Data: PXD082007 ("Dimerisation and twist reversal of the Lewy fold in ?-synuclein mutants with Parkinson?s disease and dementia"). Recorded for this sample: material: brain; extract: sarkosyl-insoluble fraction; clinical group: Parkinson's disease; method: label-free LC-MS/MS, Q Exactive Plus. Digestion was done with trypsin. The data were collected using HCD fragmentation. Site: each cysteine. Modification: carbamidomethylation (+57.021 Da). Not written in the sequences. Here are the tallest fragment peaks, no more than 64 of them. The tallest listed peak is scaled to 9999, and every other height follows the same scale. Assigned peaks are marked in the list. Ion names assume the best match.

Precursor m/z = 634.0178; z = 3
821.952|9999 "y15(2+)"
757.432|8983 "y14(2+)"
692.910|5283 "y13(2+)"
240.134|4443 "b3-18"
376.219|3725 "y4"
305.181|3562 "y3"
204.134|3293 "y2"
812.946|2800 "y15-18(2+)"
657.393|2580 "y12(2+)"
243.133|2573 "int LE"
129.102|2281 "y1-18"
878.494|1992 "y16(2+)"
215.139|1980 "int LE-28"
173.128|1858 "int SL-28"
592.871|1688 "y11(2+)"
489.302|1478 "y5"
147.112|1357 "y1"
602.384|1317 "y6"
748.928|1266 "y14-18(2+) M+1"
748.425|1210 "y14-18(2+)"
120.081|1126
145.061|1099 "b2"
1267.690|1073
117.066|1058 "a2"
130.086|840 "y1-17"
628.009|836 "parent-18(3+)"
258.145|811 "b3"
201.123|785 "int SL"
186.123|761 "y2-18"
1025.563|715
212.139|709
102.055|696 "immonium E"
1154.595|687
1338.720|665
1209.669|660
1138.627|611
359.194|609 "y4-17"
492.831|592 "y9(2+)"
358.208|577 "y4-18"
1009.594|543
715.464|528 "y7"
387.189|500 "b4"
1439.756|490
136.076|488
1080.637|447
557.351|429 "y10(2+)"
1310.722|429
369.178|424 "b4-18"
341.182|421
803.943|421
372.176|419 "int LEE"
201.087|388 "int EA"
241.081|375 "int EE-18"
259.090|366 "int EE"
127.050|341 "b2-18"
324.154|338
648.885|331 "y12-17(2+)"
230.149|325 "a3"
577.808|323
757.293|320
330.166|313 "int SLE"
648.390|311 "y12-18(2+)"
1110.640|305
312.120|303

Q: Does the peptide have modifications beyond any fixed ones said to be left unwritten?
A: No, nothing to report.

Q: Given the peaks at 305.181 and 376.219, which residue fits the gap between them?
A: For a gap of 71.038, the match is alanine (A), with residue mass 71.037.

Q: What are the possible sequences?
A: GSLEEAEAERLLLIATGK
Posterior probability: 99%
Next best: n/a

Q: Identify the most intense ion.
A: For m/z 821.952, the assignment is y15(2+): the last 15 residues (EEAEAERLLLIATGK), charge 2+.

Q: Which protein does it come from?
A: Anillin (ANLN, Q9NQW6), residues 752 to 769.